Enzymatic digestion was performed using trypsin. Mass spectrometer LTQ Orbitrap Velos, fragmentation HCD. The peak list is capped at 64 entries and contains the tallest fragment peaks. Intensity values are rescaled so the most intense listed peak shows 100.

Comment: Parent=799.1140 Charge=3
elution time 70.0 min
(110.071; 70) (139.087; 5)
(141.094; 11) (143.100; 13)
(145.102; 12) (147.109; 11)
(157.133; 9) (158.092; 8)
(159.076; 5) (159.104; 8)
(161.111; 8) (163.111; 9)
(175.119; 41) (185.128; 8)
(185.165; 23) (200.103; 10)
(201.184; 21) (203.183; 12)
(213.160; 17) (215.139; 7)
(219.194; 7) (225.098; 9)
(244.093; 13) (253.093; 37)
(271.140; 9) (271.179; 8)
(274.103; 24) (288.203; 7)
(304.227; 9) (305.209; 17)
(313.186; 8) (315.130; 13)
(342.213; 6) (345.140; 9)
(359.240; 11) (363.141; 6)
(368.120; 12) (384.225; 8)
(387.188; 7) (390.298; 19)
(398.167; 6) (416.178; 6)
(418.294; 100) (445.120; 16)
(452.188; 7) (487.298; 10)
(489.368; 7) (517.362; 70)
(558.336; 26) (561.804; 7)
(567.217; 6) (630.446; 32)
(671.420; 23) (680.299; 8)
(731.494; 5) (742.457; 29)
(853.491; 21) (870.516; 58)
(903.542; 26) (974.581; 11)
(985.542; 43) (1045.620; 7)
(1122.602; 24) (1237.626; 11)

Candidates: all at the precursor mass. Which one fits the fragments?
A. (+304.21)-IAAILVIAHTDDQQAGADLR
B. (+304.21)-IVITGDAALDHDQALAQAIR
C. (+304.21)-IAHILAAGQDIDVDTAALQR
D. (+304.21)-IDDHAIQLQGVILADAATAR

Option B: (+304.21)-IVITGDAALDHDQALAQAIR. Matched b and y ions stand at 3 for A, 19 for B, 4 for C and 2 for D.

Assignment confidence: near certain, 99%
Annotation: b1 418.294, imm(H) 110.071, b2 517.362, y8 870.516, y9 985.542, y1 175.119, DH internal 253.093, b3 630.446, y7 742.457, b6 903.542, y5 558.336, TGD internal 274.103, y10 1122.602, y6 671.420, VI-CO internal 185.165, y8-NH3 853.491, a1 390.298, tag ion 305.209, VI internal 213.160, DQA internal 315.130, DQ internal 244.093, DHD internal 368.120, b7 974.581, y3 359.240, y11 1237.626, y4 487.298, QA internal 200.103, TGDA internal 345.140, AL-CO internal 157.133, AQA internal 271.140, DH-CO internal 225.098, y2-NH3 271.179, y1-NH3 158.092, QALA internal 384.225, QAL internal 313.186, AL internal 185.128, a2 489.368, ITGD internal 387.188, HDQA internal 452.188, y2 288.203, y10^2 561.804, b8 1045.620, IT internal 215.139, y3-NH3 342.213, b4 731.494, TG internal 159.076